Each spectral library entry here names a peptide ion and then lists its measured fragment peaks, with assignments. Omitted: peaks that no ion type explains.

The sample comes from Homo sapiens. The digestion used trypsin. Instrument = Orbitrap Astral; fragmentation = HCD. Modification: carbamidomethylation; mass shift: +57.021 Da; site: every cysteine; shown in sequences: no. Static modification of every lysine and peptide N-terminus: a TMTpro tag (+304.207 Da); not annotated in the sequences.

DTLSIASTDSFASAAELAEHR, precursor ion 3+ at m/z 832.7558
```text
1403.660, 52.6 y13
1201.591, 39.6 y11
983.485, 73.0 y9
905.530, 50.1 b6
896.454, 73.4 y8
834.493, 80.2 b5
816.476, 35.9 b5-18
754.382, 47.3 y6
721.399, 100.0 b4
703.392, 46.7 b4-18
634.373, 55.9 b3
512.254, 36.7 y4
441.219, 23.3 y3
420.243, 53.9 b1
312.178, 21.7 y2
305.211, 22.0 whole tag
175.119, 48.4 y1
120.080, 45.6 imm(F)
110.072, 44.7 imm(H)
```
Est. probability: 99%

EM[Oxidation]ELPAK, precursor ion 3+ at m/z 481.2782
```text
823.418, 27.7 b4
795.427, 3.4 a4
759.422, 4.1 b4-64
710.335, 66.7 b3
682.339, 14.3 a3
646.337, 27.7 b3-64
619.409, 100.0 y3
601.401, 1.9 y3-18
581.293, 23.0 b2
522.357, 38.7 y2
517.292, 9.9 b2-64
451.321, 41.2 y1
434.257, 38.5 b1
406.261, 2.4 a1
310.208, 24.2 y3(2+)
305.214, 11.0 whole tag
277.086, 2.3 int(M[Oxidation]E)
259.075, 2.8 int(M[Oxidation]E-18)
169.097, 4.8 int(PA)
141.102, 9.4 int(PA-28)
```
Est. probability: 99%

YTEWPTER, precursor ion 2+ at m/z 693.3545
```text
918.432, 15.0 y7
884.444, 17.2 b4
817.387, 13.0 y6
698.368, 59.1 b3
688.341, 70.5 y5
680.355, 4.2 b3-18
671.317, 17.9 y5-17
670.370, 8.1 a3
569.325, 8.8 b2
502.261, 32.7 y4
485.235, 25.1 y4-17
468.276, 20.4 b1
440.283, 13.8 a1
328.151, 6.6 int(PTE)
305.213, 16.5 whole tag
175.118, 100.0 y1
159.092, 22.0 imm(W)
158.092, 18.2 y1-17
157.108, 4.3 y1-18
112.087, 5.7 imm(R-17)
```
Est. probability: 99%

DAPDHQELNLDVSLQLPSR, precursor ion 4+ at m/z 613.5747
```text
860.921, 64.7 b13-18(2+)
840.424, 16.8 b5
800.462, 29.4 y7
776.875, 84.6 b11(2+)
713.430, 51.8 y6
662.825, 100.0 b9(2+)
605.802, 37.7 b8(2+)
600.344, 29.9 y5
597.285, 33.4 b8-17(2+)
596.794, 18.4 b8-18(2+)
549.260, 85.4 b7(2+)
540.262, 21.1 b7-18(2+)
484.738, 59.8 b6(2+)
472.289, 39.9 y4
359.201, 37.8 y3
342.179, 69.1 y3-17
341.198, 17.5 y3-18
175.117, 24.1 y1
```
Est. probability: 99%